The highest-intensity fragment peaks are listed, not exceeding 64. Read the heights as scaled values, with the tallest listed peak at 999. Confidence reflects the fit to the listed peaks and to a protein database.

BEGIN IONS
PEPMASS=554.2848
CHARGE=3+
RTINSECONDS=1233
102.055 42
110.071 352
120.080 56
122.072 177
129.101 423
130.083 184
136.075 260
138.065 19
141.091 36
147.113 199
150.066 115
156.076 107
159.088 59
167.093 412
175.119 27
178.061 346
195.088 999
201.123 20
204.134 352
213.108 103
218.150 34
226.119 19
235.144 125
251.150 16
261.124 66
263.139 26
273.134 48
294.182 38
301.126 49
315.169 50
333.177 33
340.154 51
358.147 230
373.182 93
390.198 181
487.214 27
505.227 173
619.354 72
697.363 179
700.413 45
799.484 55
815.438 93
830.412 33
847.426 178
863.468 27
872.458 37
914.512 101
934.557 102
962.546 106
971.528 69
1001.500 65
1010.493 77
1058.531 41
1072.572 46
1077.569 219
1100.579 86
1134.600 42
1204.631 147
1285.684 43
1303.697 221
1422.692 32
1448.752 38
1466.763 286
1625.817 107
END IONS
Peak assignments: E immonium (102.055) | H immonium (110.071) | F immonium (120.080) | y1-H2O (129.101) | Y immonium (136.075) | y1 (147.113) | y3^2+ (167.093) | b2 (195.088) | internal-SL (201.123) | y2 (204.134) | internal-YV-CO (235.144) | internal-YV (263.139) | y3-H2O (315.169) | y3 (333.177) | b3 (358.147) | y4 (390.198) | y5-H2O (487.214) | y5 (505.227) | y8-H2O (830.412) | y10-NH3 (1100.579) | y11 (1204.631) | y12-H2O (1285.684) | y12 (1303.697) | y13-H2O (1448.752) | y13 (1466.763)
Call: GHYVSLRPFVN(+0.98)GEGK
Est. probability: 90%
Modified residues: deamidation on N11 | Cleavages seen: 8 of 14 | Precursor neutral mass: 1659.833 Da | Residues the ladder does not order: G1-H2, S5-V10

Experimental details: Proteins were digested with trypsin.